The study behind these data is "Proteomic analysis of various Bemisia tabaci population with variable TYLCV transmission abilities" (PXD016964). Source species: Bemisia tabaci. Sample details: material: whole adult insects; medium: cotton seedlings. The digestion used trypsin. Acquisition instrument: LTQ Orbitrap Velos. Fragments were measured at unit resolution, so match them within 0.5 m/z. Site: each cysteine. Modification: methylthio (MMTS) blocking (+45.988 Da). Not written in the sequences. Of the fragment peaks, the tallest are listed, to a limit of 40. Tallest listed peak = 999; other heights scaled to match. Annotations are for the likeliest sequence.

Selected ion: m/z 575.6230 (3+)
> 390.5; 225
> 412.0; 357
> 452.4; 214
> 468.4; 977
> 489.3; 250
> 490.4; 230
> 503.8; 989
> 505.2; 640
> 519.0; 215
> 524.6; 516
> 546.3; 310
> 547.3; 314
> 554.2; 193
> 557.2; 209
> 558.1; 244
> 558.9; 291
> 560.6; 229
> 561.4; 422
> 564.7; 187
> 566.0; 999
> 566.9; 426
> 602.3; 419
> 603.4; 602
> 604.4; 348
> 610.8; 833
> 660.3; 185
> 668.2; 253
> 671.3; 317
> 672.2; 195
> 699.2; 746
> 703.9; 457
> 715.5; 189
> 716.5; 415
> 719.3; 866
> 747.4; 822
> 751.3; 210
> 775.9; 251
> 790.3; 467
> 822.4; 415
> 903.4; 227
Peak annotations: 505.2 (y5) | 719.3 (y7 +DV) | 790.3 (y8 +A) | 903.4 (y9 +I) | 452.4 (y9++) | 751.3 (b7) | 822.4 (b8 +A) | 412.0 (b8++) | 468.4 (b9++ +I) | 503.8 (b10++ +A) | 561.4 (b11++ +D) | 610.8 (b12++ +V) | 668.2 (b13++ +D) | 703.9 (b14++ +A) | 747.4 (b15++ +S) | 775.9 (b16++ +G)
Best candidate: DHASVQIAIADVDASGR
Posterior probability: 0.99
Modified residues: none; Matched intensity: 50%; Bond coverage: 10 of 16; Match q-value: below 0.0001; Protein: 40S ribosomal protein S21 (BEMITA_LOCUS2311, A0A9N9ZZ80); Organism: Bemisia tabaci; Residues the ladder does not order: D1-I7